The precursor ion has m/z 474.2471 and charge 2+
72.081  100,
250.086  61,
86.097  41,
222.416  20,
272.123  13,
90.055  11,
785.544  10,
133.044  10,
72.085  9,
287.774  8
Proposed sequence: GDVVLTLC[+57.0215]A
Est. probability: 90%
Next best: n/a
Modified residues: carbamidomethylation on C8; Formula: C40H70N10O14S; Theoretical neutral mass: 946.4794 Da; Bonds covered: 3 of 8; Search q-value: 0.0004; Protein: Bys1 family protein (SMACR_05106, A0A8S8ZUN4); Position in protein: 244-252; Organism: Sordaria macrospora; Observed mass: 946.480 Da; Order not shown by the fragments: G1-V3, V4-L7
Assignments: 72.081: immonium V; 250.086: y2+; 86.097: immonium L/I; 272.123: b3+; 90.055: y1+; 133.044: immonium C(cam)

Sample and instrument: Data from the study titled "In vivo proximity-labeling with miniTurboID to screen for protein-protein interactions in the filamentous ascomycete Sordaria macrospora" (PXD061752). Species: Sordaria macrospora. Mycelium grown 3 days in BMM, biotin pulse; lysis, Strep-Tactin affinity capture of biotinylated proteins, SDS-PAGE, in-gel trypsin digestion, C18 StageTips; nanoLC C18 on Q Exactive HF, data-dependent top10 HCD; MaxQuant LFQ. Recorded for this sample: material: mycelium, biotin affinity-enriched proteins; medium: Biomalt maize medium. The peptides come from proteins digested with trypsin. Spectra from Q Exactive HF. These are deconvoluted peaks, so an ion of higher charge, the precursor included, can appear at its 1+ m/z.